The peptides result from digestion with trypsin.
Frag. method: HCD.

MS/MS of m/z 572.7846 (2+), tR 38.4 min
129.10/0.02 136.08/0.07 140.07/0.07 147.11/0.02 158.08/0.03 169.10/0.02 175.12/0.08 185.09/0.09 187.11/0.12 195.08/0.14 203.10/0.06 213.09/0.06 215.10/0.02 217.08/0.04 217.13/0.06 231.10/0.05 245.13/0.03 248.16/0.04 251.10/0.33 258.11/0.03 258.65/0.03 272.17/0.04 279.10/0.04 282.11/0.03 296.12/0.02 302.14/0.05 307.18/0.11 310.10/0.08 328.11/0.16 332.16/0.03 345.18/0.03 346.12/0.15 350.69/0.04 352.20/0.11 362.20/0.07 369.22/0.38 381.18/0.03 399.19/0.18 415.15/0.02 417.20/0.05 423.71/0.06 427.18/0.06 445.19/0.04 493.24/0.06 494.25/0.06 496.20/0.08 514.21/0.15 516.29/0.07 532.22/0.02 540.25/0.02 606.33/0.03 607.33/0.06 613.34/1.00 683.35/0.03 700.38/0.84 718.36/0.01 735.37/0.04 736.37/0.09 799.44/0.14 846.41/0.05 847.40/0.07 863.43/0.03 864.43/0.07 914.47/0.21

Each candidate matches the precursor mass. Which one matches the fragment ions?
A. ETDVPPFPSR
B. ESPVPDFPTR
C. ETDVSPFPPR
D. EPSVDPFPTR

Final answer: C, ETDVSPFPPR. Looking at matched b and y ions, we get 8 for A, 2 for B, 14 for C and 1 for D.

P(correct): 0.99
Identified fragments:
169.10: int(VS-H2O)
175.12: y1
185.09: int(SP)
187.11: int(VS)
203.10: a2
213.09: b2-H2O
215.10: int(DV)
217.08: int(TD)
217.13: int(PF-CO)
231.10: b2
245.13: int(PF)
272.17: y2
302.14: int(DVS)
307.18: y5 2+
328.11: b3-H2O
332.16: int(SPF)
346.12: b3
350.69: y6 2+
352.20: y3-NH3
369.22: y3
399.19: int(DVSP)
417.20: a4
427.18: b4-H2O
445.19: b4
514.21: b5-H2O
516.29: y4
532.22: b5
613.34: y5
683.35: y6-NH3
700.38: y6
799.44: y7
914.47: y8